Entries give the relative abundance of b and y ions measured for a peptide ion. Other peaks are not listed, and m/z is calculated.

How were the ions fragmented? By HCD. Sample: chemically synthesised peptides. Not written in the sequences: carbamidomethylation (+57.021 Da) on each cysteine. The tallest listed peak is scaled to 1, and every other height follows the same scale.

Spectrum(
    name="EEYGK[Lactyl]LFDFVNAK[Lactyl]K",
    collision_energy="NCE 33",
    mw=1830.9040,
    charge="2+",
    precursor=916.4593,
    x=[147.113, 259.092, 347.229, 418.266, 422.156, 532.309, 577.316, 631.377, 679.293, 778.446, 792.377, 893.473, 1040.541, 1153.625, 1353.741, 1410.763, 1573.826],
    intensity=[0.184, 0.549, 0.698, 0.392, 0.065, 0.690, 0.020, 0.221, 0.134, 0.427, 0.045, 0.530, 1.000, 0.822, 0.124, 0.217, 0.076],
    annotation=["y1", "b2", "y2", "y3", "b3", "y4", "y9 2+", "y5", "b5", "y6", "b6", "y7", "y8", "y9", "y10", "y11", "y12"]
)

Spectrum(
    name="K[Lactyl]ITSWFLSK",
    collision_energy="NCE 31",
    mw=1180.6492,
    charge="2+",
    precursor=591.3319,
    x=[147.113, 234.145, 314.207, 344.687, 347.229, 384.208, 415.255, 434.732, 494.297, 502.287, 518.279, 680.377, 688.366, 767.409, 835.435, 868.456, 948.519, 981.540],
    intensity=[0.161, 0.264, 0.204, 0.005, 0.182, 0.008, 0.088, 0.002, 0.146, 0.014, 0.004, 0.078, 0.019, 0.120, 0.018, 1.000, 0.008, 0.138],
    annotation=["y1", "y2", "b2", "b5 2+", "y3", "y6 2+", "b3", "y7 2+", "y4", "b4", "b8 2+", "y5", "b5", "y6", "b6", "y7", "b7", "y8"]
)

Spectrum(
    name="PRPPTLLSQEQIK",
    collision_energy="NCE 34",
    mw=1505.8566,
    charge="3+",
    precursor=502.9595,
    x=[147.113, 254.161, 260.197, 275.161, 331.703, 351.214, 388.245, 388.255, 517.298, 549.314, 627.359, 645.357, 662.398, 732.389, 775.482, 845.473],
    intensity=[0.238, 0.323, 0.180, 0.098, 0.080, 0.044, 0.074, 0.074, 0.200, 0.583, 0.058, 0.147, 1.000, 0.898, 0.110, 0.311],
    annotation=["y1", "b2", "y2", "b5 2+", "b6 2+", "b3", "b7 2+", "y3", "y4", "b5", "y11 2+", "y5", "b6", "y6", "b7", "y7"]
)

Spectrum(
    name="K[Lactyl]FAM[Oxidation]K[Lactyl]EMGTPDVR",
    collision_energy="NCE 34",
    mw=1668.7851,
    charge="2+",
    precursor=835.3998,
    x=[175.119, 274.187, 348.192, 389.214, 419.229, 486.267, 552.771, 566.264, 587.315, 644.336, 748.344, 766.380, 775.377, 895.423, 904.419, 1026.464, 1104.535, 1251.571, 1322.608, 1469.676],
    intensity=[0.181, 1.000, 0.202, 0.022, 0.369, 0.297, 0.014, 0.076, 0.069, 0.276, 0.023, 0.017, 0.370, 0.035, 0.366, 0.012, 0.292, 0.093, 0.157, 0.029],
    annotation=["y1", "y2", "b2", "y3", "b3", "y4", "y9 2+", "b4", "y5", "y6", "b12 2+", "b5", "y7", "b6", "y8", "b7", "y9", "y10", "y11", "y12"]
)

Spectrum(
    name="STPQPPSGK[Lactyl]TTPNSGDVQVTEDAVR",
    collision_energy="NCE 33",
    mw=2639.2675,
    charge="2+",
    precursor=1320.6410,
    x=[175.119, 345.224, 460.251, 589.294, 690.342, 789.410, 917.469, 1016.537, 1114.046, 1486.713, 1587.761, 1688.809],
    intensity=[0.051, 0.090, 0.066, 0.047, 0.100, 0.051, 0.051, 0.091, 1.000, 0.295, 0.081, 0.050],
    annotation=["y1", "y3", "y4", "y5", "y6", "y7", "y8", "y9", "y21 2+", "y14", "y15", "y16"]
)

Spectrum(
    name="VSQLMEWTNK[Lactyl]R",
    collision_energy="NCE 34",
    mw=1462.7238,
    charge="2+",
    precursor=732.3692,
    x=[175.119, 187.108, 315.166, 375.235, 489.278, 590.326, 645.313, 776.405, 905.448, 1036.488, 1149.572],
    intensity=[0.898, 0.218, 0.144, 0.126, 0.110, 0.238, 0.154, 0.772, 0.599, 1.000, 0.594],
    annotation=["y1", "b2", "b3", "y2", "y3", "y4", "b10 2+", "y5", "y6", "y7", "y8"]
)

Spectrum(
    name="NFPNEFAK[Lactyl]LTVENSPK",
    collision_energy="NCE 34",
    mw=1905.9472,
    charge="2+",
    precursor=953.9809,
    x=[147.113, 244.166, 262.119, 331.198, 359.171, 445.241, 574.283, 602.257, 673.352, 774.399, 823.425, 887.483, 1087.599, 1158.636, 1305.705, 1434.747, 1548.790, 1645.843],
    intensity=[0.168, 0.568, 0.194, 0.308, 0.130, 0.417, 0.421, 0.075, 0.361, 0.926, 0.257, 1.000, 0.750, 0.942, 0.656, 0.273, 0.177, 0.321],
    annotation=["y1", "y2", "b2", "y3", "b3", "y4", "y5", "b5", "y6", "y7", "y14 2+", "y8", "y9", "y10", "y11", "y12", "y13", "y14"]
)

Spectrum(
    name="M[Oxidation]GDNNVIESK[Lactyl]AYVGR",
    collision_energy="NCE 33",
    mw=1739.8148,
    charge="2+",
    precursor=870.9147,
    x=[175.119, 205.064, 232.140, 320.091, 331.209, 434.134, 491.254, 494.272, 548.177, 565.309, 647.245, 760.329, 765.425, 852.457, 981.500, 1094.584, 1193.652, 1307.695, 1421.738, 1593.787],
    intensity=[0.130, 0.100, 0.214, 0.074, 0.119, 0.062, 0.042, 0.164, 0.081, 0.173, 0.088, 0.021, 0.100, 0.356, 0.560, 1.000, 0.218, 0.151, 0.068, 0.019],
    annotation=["y1", "b2", "y2", "b3", "y3", "b4", "y8 2+", "y4", "b5", "y5", "b6", "b7", "y6", "y7", "y8", "y9", "y10", "y11", "y12", "y14"]
)

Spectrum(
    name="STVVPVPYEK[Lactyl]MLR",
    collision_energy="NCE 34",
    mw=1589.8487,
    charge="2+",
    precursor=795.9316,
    x=[175.119, 189.087, 288.155, 288.203, 387.224, 419.243, 484.277, 504.763, 619.360, 748.402, 843.461, 911.466, 1008.518, 1107.587, 1204.639, 1303.708],
    intensity=[0.105, 0.084, 0.239, 0.013, 0.043, 0.014, 0.016, 0.130, 0.044, 0.038, 0.011, 0.036, 0.394, 0.035, 1.000, 0.050],
    annotation=["y1", "b2", "b3", "y2", "b4", "y3", "b5", "y7 2+", "y4", "y5", "b8", "y6", "y7", "y8", "y9", "y10"]
)

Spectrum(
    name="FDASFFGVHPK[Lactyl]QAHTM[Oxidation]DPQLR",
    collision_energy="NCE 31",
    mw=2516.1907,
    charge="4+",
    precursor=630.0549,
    x=[175.119, 263.103, 288.203, 334.140, 388.192, 416.262, 438.716, 503.921, 513.314, 542.764, 549.607, 568.240, 601.637, 628.341, 650.660, 699.683, 706.851, 728.693, 752.372, 755.378, 772.330, 775.377, 790.715, 823.907, 873.441, 876.424, 901.952, 975.486, 1008.457, 1013.483, 1049.020, 1051.475, 1105.510, 1212.579, 1509.748],
    intensity=[0.434, 0.819, 0.387, 0.074, 0.077, 0.034, 0.006, 0.058, 1.000, 0.095, 0.094, 0.007, 0.088, 0.062, 0.123, 0.241, 0.014, 0.167, 0.157, 0.283, 0.050, 0.027, 0.038, 0.083, 0.014, 0.091, 0.041, 0.042, 0.045, 0.117, 0.014, 0.008, 0.018, 0.008, 0.045],
    annotation=["y1", "b2", "y2", "b3", "y6 2+", "y3", "y7 2+", "y12 3+", "y4", "y9 2+", "y13 3+", "b5", "y15 3+", "y5", "y16 3+", "y17 3+", "y11 2+", "y18 3+", "y19 3+", "y12 2+", "b7", "y6", "y20 3+", "y13 2+", "y14 2+", "y7", "y15 2+", "y16 2+", "b9", "y8", "y17 2+", "b18 2+", "b10", "y10", "y12"]
)